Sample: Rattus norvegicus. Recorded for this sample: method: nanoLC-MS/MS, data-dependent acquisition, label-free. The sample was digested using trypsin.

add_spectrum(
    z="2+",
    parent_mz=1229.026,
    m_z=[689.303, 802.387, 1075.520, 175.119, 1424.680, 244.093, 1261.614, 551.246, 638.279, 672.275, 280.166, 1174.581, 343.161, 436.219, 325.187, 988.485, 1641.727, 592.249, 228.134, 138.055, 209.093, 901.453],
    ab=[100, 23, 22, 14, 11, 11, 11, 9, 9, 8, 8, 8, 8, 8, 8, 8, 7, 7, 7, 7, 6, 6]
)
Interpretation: EPVQDSC[+57.0215]GC[+57.0215]YSVSSVLPGC[+57.0215]AER
Conf.: almost certain, 99%
Mods: carbamidomethylation on C7, carbamidomethylation on C9 and carbamidomethylation on C19
Calculated mass: 2456.0406 Da
Share of listed intensity explained: 95%
Backbone bonds with an ion: 11 of 21
Source protein: BWK3 (Q5VLR6)
Measured neutral mass: 2456.037 Da
Order not fixed by the main ion series: E1-C7, G8-C9, G18-E21
What each peak is:
175.12	y1
592.25	y5
689.30	y6
802.39	y7
901.45	y8
988.49	y9
1075.52	y10
1174.58	y11
1261.61	y12
1424.68	y13
1641.73	y15
672.28	y6-NH3
209.09	b2-H2O
436.22	b4-H2O
551.25	b5-H2O
638.28	b6-H2O
228.13	VQ internal
244.09	QD internal
325.19	PVQ internal
343.16	VQD internal